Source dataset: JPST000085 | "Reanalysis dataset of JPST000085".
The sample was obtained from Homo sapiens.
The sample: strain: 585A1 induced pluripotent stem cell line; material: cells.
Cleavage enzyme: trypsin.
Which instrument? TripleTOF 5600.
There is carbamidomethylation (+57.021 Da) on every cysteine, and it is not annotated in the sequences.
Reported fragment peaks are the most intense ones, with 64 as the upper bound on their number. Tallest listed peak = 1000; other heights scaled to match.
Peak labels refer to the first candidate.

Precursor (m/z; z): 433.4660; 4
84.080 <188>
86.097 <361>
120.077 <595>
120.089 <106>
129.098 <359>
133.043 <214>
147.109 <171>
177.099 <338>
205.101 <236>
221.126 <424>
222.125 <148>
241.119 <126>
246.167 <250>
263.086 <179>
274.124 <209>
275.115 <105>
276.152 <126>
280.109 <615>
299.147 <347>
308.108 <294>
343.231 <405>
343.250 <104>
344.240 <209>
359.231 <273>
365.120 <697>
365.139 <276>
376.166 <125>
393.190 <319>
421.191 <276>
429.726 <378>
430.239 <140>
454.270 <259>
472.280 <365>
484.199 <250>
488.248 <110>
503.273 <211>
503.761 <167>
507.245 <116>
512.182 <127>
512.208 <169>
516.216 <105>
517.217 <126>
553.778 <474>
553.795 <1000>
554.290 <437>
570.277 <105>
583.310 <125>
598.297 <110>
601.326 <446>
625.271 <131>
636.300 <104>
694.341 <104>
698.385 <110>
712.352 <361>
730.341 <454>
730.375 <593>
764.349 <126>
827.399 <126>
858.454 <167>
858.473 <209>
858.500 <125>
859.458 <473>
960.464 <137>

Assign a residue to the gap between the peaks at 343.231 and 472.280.
The two peaks differ by 129.049; this matches glutamate (E), residue mass 129.043.

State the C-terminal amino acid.
Lysine [K].

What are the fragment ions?
343.231 y3 +PVK, 472.280 y4 +E, 601.326 y5 +E, 730.375 y6 +E, 858.454 y7 +K, 429.726 y7++, 503.273 y8++ +F, 553.795 y9++ +T, 205.101 b2 +GF, 512.208 b4 +CF, 625.271 b5 +I, 454.270 y4-H2O, 583.310 y5-H2O, 712.352 y6-H2O, 177.099 a2, 421.191 int(CFI), 86.097 immonium L/I, 133.043 immonium C(cam)

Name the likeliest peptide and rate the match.
GFCFITFKEEEPVK
Confidence in the match: 99%

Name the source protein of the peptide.
Heterogeneous nuclear ribonucleoprotein D0 (HNRNPD, Q14103), residues 224 to 237.

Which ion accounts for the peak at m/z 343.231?
The peak at m/z 343.231 belongs to y3, i.e. the last 3 residues (PVK), charge 1+.

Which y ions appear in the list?
y3, y4, y5, y6, y7, y8 and y9.